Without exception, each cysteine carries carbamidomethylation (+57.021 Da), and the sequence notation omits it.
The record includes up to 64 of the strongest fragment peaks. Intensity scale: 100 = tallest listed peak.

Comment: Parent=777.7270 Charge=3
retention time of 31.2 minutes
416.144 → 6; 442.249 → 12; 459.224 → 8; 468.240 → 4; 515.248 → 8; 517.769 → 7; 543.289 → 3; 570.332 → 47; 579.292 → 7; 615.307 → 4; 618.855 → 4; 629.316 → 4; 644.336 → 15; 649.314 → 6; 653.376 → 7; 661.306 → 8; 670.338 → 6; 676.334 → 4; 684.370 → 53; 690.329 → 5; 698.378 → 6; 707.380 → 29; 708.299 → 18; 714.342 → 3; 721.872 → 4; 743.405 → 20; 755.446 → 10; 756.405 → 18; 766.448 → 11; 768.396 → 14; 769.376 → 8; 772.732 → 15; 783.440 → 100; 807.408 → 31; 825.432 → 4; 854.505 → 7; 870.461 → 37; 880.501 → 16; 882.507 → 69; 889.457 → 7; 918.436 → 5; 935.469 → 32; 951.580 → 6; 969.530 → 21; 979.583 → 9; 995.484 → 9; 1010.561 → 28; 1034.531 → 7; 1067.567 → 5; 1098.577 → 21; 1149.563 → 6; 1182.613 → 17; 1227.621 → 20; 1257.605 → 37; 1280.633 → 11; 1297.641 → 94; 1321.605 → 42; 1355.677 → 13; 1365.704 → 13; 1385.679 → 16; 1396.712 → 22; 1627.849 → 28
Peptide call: GRLDEIVVQGDDVQVEEM(ox)RK - 0.99
Modified residues: oxidation on M18; Chemical formula: C96H163N29O36S; Calculated monoisotopic mass: 2330.1536 Da; Intensity explained: 60%; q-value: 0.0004; Neutral mass: 2330.159 Da; Order not fixed by the main ion series: G1-D4, E5-I6, G10-D11, V15-E16, E17-K20
Annotation: 579.292 [y4]; 807.408 [y6]; 935.469 [y7]; 468.240 [y7^2+]; 1034.531 [y8]; 517.769 [y8^2+]; 1149.563 [y9]; 1321.605 [y11]; 661.306 [y11^2+]; 442.249 [b4]; 684.370 [b6]; 783.440 [b7]; 882.507 [b8]; 1010.561 [b9]; 1182.613 [b11]; 1297.641 [b12]; 649.314 [b12^2+]; 1396.712 [b13]; 644.336 [y5-CH4SO]; 690.329 [y5-H2O]; 743.405 [y6-CH4SO]; 918.436 [y7-NH3]; 459.224 [y7-H2O^2+]; 1257.605 [y11-CH4SO]; 1280.633 [b12-NH3]; 755.446 [a7]; 854.505 [a8]; 416.144 [internal QGDD]

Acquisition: The sample under study is from Arabidopsis thaliana. Thylakoids pelleted from leaf homogenate; plastoglobules released by sonication and floated on sucrose, lyophilized; SDS-PAGE, lanes cut into 7 or 9 slices, in-gel trypsin digestion; label-free nano-LC-MS/MS on Q Exactive. Sample details: strain: Col-0; time: 2.5 weeks growth; medium: soil, 16 hour photoperiod. Cleavage enzyme: trypsin. For these measurements the instrument was Q Exactive.